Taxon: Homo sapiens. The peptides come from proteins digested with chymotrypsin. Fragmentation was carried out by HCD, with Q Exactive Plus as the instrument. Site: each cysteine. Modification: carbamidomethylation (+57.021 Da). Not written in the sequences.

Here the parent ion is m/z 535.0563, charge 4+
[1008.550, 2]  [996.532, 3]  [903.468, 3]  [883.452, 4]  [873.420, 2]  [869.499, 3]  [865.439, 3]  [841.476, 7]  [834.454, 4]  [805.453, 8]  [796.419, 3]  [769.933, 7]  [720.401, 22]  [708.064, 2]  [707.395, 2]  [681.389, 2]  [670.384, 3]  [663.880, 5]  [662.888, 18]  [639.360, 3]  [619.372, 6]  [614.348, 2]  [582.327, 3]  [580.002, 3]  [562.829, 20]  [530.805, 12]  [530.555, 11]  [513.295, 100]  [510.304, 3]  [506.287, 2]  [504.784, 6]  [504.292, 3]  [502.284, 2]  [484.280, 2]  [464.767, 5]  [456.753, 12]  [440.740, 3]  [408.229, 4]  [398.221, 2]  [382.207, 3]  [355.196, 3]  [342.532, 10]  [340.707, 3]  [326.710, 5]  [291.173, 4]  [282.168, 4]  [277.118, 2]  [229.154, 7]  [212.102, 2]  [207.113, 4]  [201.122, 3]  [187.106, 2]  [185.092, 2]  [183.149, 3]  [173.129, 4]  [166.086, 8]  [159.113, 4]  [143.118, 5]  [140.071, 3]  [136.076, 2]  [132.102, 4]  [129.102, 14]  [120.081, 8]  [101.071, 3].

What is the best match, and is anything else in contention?
QTGIKAVDSLVPIGRGQREL [99%]

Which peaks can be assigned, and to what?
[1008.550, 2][y9-17]  [996.532, 3][b10-17]  [903.468, 3][n/a]  [883.452, 4][b9-17]  [873.420, 2][n/a]  [869.499, 3][y16^2+]  [865.439, 3][n/a]  [841.476, 7][n/a]  [834.454, 4][n/a]  [805.453, 8][y15^2+]  [796.419, 3][b8-17]  [769.933, 7][y14^2+]  [720.401, 22][y13^2+]  [708.064, 2][n/a]  [707.395, 2][n/a]  [681.389, 2][b7-17]  [670.384, 3][y19^3+]  [663.880, 5][n/a]  [662.888, 18][y12^2+]  [639.360, 3][n/a]  [619.372, 6][y11^2+]  [614.348, 2][n/a]  [582.327, 3][b6-17]  [580.002, 3][y16^3+]  [562.829, 20][y10^2+]  [530.805, 12][prec-17^4+]  [530.555, 11][prec-18^4+]  [513.295, 100][y9^2+]  [510.304, 3][b5-18]  [506.287, 2][n/a]  [504.784, 6][y9-17^2+]  [504.292, 3][y9-18^2+]  [502.284, 2][n/a]  [484.280, 2][n/a]  [464.767, 5][y8^2+]  [456.753, 12][n/a]  [440.740, 3][n/a]  [408.229, 4][y7^2+]  [398.221, 2][b8-18^2+]  [382.207, 3][b4-18]  [355.196, 3][n/a]  [342.532, 10][y9^3+]  [340.707, 3][b7-18^2+]  [326.710, 5][n/a]  [291.173, 4][b6-18^2+]  [282.168, 4][n/a]  [277.118, 2][n/a]  [229.154, 7][n/a]  [212.102, 2][b2-18]  [207.113, 4][n/a]  [201.122, 3][internal-SL]  [187.106, 2][n/a]  [185.092, 2][n/a]  [183.149, 3][n/a]  [173.129, 4][internal-SL-28]  [166.086, 8][n/a]  [159.113, 4][n/a]  [143.118, 5][n/a]  [140.071, 3][n/a]  [136.076, 2][n/a]  [132.102, 4][y1]  [129.102, 14][n/a]  [120.081, 8][n/a]  [101.071, 3][a1].

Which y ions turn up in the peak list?
y1, y7, y8, y9, y10, y11, y12, y13, y14, y15, y16 and y19.